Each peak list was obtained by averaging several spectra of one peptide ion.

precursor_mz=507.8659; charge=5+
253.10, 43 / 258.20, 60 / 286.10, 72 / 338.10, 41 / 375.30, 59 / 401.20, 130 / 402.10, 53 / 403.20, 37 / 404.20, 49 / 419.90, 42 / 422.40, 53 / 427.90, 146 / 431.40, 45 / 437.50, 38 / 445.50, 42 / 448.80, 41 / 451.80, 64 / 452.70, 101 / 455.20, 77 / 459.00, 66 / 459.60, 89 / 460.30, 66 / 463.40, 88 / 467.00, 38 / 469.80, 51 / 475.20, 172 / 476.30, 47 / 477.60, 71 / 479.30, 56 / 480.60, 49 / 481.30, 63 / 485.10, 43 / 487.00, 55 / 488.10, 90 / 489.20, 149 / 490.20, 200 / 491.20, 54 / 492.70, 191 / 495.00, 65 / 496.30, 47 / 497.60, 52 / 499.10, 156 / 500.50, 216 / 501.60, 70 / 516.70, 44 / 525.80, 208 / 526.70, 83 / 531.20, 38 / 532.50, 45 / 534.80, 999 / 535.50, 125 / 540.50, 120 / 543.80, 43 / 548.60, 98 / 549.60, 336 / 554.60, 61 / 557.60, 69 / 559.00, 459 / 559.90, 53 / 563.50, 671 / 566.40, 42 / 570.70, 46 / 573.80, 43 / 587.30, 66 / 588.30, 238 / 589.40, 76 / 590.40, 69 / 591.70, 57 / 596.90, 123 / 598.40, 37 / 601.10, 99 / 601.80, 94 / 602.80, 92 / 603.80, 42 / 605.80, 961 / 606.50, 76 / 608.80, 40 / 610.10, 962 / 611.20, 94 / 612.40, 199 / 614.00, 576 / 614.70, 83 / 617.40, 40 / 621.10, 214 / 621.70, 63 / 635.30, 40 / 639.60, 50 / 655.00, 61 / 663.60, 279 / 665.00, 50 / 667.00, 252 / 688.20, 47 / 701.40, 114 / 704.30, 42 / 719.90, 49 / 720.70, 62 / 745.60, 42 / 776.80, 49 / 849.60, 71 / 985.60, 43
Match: VWDHHGVEHLVLQFHLIGNER
Reliability: almost certain
Elemental formula: C116H171N35O30
Bond coverage: 10 of 20
From protein: Mitochondrial import inner membrane translocase subunit tim21 (tim21, O94618)
Residues: 144-164
Protein's organism: Schizosaccharomyces pombe
Assignments:
258.20 → a2
401.20 → b3
475.20 → y4
476.30 → y4 M+1
549.60 → b9++
588.30 → y5
589.40 → y5 M+1
596.90 → b10-H2O++
605.80 → b10++
614.00 → y10++
621.10 → y16+++
663.60 → y11++
667.00 → y17+++
701.40 → y6
985.60 → y8

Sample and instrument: In terms of species, the sample is from Schizosaccharomyces pombe. MS/MS fragmentation: CID. Expect fragment mass errors of up to 0.5 m/z.